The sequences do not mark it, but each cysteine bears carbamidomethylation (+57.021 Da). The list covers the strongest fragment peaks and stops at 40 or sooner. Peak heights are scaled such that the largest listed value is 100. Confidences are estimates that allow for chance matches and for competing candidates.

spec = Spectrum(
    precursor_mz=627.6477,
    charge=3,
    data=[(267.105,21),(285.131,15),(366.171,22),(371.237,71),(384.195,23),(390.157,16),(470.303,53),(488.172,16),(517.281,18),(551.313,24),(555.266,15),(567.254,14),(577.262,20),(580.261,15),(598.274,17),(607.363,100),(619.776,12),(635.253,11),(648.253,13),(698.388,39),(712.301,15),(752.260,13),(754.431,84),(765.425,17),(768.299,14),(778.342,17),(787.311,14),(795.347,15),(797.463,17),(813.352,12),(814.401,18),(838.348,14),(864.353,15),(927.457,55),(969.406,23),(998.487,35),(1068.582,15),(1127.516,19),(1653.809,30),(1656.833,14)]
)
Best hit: LDHMTNTSNIFHVPVR
Estimated probability: 99%
Next best: n/a
Modified residues: none; Molecular formula: C82H129N25O24S; Calculated monoisotopic mass: 1879.9363 Da; Error: -8.0 ppm; Explained intensity: 44%; Bond coverage: 7 of 15; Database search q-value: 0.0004; Protein match: Triokinase/FMN cyclase (Tkfc, Q8VC30); Observed mass: 1879.921 Da
Explained peaks:
int(FH): 285.13
b3: 366.17
y3: 371.24
y4: 470.30
b5-H2O: 580.26
y5: 607.36
b6: 712.30
y6: 754.43
b7-H2O: 795.35
b7: 813.35
y9: 1068.58
b10: 1127.52

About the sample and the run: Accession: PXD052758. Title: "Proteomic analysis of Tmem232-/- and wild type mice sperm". The sample was taken from Mus musculus. Sample details: material: sperm from caudal epididymis; time: 8 weeks old; multiplexed genotypes: Tmem232 knockout and wild type. Protein cleavage by trypsin. Mass spectrometer: timsTOF Pro. The software merged each recognised isotope cluster into one peak at charge 1.